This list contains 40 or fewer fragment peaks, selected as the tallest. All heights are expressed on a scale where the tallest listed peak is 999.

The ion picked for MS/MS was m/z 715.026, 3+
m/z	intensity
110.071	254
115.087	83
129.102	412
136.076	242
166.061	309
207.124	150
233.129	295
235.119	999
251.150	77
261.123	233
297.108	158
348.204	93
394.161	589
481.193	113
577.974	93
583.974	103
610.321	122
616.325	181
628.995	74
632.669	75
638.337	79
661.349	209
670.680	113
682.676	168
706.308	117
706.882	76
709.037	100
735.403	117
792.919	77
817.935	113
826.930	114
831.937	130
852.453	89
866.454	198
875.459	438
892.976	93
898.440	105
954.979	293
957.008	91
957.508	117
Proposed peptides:
* PHLQKVFDRYKSYSPYD: very likely, 90%
PTMs: none
Elemental formula: C100H143N25O28
Theoretical neutral mass: 2142.0534 Da
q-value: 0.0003
Stretches of unproven order: Q4-Y13, Y16-D17
Fragment matches: 297.108 (y2), 394.161 (y3), 481.193 (y4), 898.440 (y14++), 954.979 (y15++), 682.676 (y16+++), 235.119 (b2), 348.204 (b3), 831.937 (b13++), 875.459 (b14++), 866.454 (b14-H2O++), 207.124 (a2), 233.129 (internal PY-CO), 251.150 (internal HL), 261.123 (internal PY), 110.071 (imm. H), 136.076 (imm. Y)

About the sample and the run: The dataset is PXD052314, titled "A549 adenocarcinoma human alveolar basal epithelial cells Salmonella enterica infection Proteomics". The study's record names Escherichia coli and Homo sapiens. The study asks whether proteasome-derived peptides act as antimicrobial defense peptides and how proteasome composition changes during bacterial infection. A549 lung epithelial cells were infected with Salmonella enterica for 1 or 4 hours in triplicate and analysed by whole-cell shotgun proteomics, peptidomics of proteasome-derived peptides (MAPP) and proteasome pull-down proteomics. Sample conditions: strain: A549; material: cells. The peptides under study were measured in the absence of a protease digestion step. Acquired on Orbitrap Exploris 480 with HCD.